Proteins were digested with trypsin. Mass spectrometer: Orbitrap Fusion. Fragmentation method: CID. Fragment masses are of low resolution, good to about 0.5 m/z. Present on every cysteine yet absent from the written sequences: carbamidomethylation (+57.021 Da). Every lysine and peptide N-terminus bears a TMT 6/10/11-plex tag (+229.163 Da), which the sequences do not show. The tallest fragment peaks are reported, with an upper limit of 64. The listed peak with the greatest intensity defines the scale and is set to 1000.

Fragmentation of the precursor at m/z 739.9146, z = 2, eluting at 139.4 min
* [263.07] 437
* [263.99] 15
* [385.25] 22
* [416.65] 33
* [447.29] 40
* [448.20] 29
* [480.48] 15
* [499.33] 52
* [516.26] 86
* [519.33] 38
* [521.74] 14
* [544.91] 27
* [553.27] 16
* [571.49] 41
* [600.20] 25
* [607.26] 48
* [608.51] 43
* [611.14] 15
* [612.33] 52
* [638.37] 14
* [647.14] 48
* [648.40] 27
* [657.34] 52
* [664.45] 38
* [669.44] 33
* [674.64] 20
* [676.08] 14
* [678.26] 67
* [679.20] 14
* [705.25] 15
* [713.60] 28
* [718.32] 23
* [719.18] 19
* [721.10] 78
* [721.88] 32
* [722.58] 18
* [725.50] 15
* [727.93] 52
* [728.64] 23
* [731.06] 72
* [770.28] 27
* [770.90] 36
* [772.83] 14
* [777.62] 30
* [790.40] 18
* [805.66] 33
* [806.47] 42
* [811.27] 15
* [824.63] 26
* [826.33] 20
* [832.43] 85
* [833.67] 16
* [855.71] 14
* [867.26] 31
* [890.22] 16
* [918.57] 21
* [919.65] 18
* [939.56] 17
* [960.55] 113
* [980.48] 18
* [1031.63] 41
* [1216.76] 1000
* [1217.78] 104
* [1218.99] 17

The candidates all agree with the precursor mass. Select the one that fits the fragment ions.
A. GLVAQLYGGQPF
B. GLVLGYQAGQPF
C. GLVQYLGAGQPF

Choose B, GLVLGYQAGQPF. The counts of b and y ions that match are 7 for A, 13 for B and 9 for C.

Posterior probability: 0.99
Ions assigned: y2 = 263.07; b3 = 499.33; y5 = 519.33; b4 = 612.33; b5 = 669.44; precursor-H2O²⁺ = 731.06; b6 = 832.43; y8 = 867.26; b7 = 960.55; b8 = 1031.63; b10 = 1216.76; b10 13C = 1217.78